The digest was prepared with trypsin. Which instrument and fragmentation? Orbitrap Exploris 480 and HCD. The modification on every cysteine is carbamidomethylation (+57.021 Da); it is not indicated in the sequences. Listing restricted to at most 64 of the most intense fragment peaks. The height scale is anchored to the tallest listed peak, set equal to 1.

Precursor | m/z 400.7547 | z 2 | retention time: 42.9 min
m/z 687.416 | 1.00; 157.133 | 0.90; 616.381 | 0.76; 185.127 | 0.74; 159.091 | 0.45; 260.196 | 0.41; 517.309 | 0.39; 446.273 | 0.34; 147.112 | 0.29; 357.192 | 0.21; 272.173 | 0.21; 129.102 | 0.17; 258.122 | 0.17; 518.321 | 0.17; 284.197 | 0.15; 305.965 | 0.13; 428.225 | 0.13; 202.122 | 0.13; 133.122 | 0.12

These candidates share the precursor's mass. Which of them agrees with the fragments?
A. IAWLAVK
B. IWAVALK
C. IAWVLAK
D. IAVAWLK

Chosen: D (IAVAWLK).

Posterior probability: 99%
Assigned peaks: 147.11 (y1+), 260.20 (y2+), 446.27 (y3+), 517.31 (y4+), 616.38 (y5+), 687.42 (y6+), 185.13 (b2+), 284.20 (b3+), 129.10 (y1-H2O+), 157.13 (a2+), 258.12 (internal AW), 357.19 (internal VAW), 428.23 (internal AVAW), 159.09 (immonium W)